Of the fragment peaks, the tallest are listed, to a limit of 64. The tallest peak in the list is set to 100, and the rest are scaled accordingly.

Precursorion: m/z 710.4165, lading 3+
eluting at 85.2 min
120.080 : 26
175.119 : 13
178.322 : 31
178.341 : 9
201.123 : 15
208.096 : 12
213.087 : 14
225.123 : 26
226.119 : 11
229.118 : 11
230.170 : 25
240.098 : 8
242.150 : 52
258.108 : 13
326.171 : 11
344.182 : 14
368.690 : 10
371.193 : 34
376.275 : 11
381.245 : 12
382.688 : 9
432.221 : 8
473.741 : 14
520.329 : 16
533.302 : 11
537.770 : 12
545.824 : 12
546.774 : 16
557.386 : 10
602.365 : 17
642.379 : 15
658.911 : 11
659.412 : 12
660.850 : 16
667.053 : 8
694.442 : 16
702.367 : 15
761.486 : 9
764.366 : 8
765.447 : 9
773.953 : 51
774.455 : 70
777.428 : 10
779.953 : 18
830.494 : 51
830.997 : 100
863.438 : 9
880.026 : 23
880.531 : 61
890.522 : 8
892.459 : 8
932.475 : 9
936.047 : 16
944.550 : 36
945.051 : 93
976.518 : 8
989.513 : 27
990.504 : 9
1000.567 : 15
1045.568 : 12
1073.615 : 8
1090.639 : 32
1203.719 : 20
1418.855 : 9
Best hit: LQEVIETLLSLEK[TMT6plex]QTR (near certain, 99%)
PTMs: a TMT 6/10/11-plex tag on K13; Elemental formula: C91[13C]4H166N23[15N]O30; Calculated monoisotopic mass: 2128.2306 Da; Precursor mass error: -1.4 ppm; Cleavages seen: 10 of 15; Source protein: 26S proteasome non-ATPase regulatory subunit 12 (PSMD12, O00232); Protein positions: 40-55
Peak identities:
120.080 : 26 "?"
175.119 : 13 "y1"
178.322 : 31 "?"
178.341 : 9 "?"
201.123 : 15 "?"
208.096 : 12 "?"
213.087 : 14 "?"
225.123 : 26 "b2-NH3"
226.119 : 11 "?"
229.118 : 11 "?"
230.170 : 25 "cleaved tag"
240.098 : 8 "?"
242.150 : 52 "b2"
258.108 : 13 "?"
326.171 : 11 "internal-IET-H2O"
344.182 : 14 "internal-IET"
368.690 : 10 "?"
371.193 : 34 "b3"
376.275 : 11 "?"
381.245 : 12 "y4²⁺"
382.688 : 9 "?"
432.221 : 8 "?"
473.741 : 14 "?"
520.329 : 16 "?"
533.302 : 11 "?"
537.770 : 12 "?"
545.824 : 12 "y7²⁺"
546.774 : 16 "?"
557.386 : 10 "?"
602.365 : 17 "y8²⁺"
642.379 : 15 "?"
658.911 : 11 "y9²⁺"
659.412 : 12 "y9²⁺ isotope"
660.850 : 16 "?"
667.053 : 8 "?"
694.442 : 16 "?"
702.367 : 15 "?"
761.486 : 9 "y4"
764.366 : 8 "?"
765.447 : 9 "?"
773.953 : 51 "y11²⁺"
774.455 : 70 "y11²⁺ isotope"
777.428 : 10 "?"
779.953 : 18 "?"
830.494 : 51 "y12²⁺"
830.997 : 100 "y12²⁺ isotope"
863.438 : 9 "?"
880.026 : 23 "y13²⁺"
880.531 : 61 "?"
890.522 : 8 "y5"
892.459 : 8 "?"
932.475 : 9 "?"
936.047 : 16 "?"
944.550 : 36 "y14²⁺"
945.051 : 93 "?"
976.518 : 8 "?"
989.513 : 27 "?"
990.504 : 9 "?"
1000.567 : 15 "?"
1045.568 : 12 "?"
1073.615 : 8 "y7-NH3"
1090.639 : 32 "y7"
1203.719 : 20 "y8"
1418.855 : 9 "?"

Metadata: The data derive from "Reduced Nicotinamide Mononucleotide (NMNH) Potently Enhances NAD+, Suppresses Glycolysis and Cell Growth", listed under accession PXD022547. Species of origin: Homo sapiens. The study tests whether reduced nicotinamide mononucleotide (NMNH) raises NAD+ and NADH more strongly than NMN and how it affects glycolysis, the TCA cycle and cell growth. Proteomics of human cultured cells treated with NMNH or control used TMT sixplex labelling, so each run holds a mix of conditions, apparently split into HPLC fractions. Sample conditions: material: cultured cells. Digestion protease: trypsin. Instrument: Orbitrap Fusion Lumos (fragmentation by HCD).